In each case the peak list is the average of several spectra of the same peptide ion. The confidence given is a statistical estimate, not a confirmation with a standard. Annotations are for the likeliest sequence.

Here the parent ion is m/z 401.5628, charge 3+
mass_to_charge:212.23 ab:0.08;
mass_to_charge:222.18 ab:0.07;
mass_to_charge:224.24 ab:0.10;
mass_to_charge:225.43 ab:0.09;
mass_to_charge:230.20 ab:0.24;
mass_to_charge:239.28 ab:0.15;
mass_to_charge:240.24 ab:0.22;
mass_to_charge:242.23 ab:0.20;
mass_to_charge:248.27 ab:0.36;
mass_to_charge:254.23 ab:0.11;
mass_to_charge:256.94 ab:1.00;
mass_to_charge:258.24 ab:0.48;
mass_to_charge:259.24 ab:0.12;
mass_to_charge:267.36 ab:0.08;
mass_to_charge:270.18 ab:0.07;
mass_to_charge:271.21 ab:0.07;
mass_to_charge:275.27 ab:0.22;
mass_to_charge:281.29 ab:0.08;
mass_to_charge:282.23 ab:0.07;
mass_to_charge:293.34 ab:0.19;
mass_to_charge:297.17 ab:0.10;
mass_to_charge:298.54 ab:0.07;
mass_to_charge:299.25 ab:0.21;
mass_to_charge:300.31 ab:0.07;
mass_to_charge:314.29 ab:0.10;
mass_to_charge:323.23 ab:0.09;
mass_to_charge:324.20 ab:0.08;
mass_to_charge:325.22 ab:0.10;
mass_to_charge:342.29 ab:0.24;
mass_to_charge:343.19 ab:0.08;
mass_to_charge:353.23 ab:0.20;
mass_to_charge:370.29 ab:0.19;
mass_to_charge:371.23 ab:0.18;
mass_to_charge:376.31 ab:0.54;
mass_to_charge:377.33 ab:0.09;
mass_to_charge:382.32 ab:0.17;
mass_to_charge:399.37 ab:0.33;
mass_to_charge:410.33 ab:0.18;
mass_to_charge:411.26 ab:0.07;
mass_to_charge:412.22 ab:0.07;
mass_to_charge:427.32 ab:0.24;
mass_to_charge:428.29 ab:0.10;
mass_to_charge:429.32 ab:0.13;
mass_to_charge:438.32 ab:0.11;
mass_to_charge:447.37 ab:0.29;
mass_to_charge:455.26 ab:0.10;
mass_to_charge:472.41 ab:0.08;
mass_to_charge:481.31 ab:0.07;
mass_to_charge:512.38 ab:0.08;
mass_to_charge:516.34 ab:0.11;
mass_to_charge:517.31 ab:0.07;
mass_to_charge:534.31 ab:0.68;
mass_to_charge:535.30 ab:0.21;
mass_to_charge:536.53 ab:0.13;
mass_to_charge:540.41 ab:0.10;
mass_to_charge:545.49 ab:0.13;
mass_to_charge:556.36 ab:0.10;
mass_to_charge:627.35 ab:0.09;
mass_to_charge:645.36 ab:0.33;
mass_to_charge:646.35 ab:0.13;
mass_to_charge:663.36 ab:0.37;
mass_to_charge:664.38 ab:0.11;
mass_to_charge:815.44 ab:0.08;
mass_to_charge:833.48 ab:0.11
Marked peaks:
534.31 → y5
376.31 → y3
258.24 → y2-NH3
663.36 → y6
447.37 → y4
427.32 → b4
342.29 → a3
275.27 → y2
535.30 → y5 isotope
242.23 → b2
353.23 → b3-NH3
370.29 → b3
429.32 → y4-H2O
545.49 → y10++
833.48 → y8
664.38 → y6 isotope
224.24 → b2-H2O or y4++
540.41 → b5
377.33 → y3 isotope
815.44 → y8-H2O
481.31 → y9++
Putative peptide: LKQGIESATQK (prob. 99%)
Modifications: none
Molecular formula: C51H91N15O18
Intensity explained: 43%
Backbone bonds with an ion: 9 of 10
Protein: Nucleotide-binding protein YajQ (yajQ, P0A8E7)
Protein positions: 98-108
Residues whose order the peaks leave open: Q10-K11

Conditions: The analysed material came from Escherichia coli. For these spectra the fragmentation method was HCD. The fragment scans are low resolution (about ±0.5 m/z).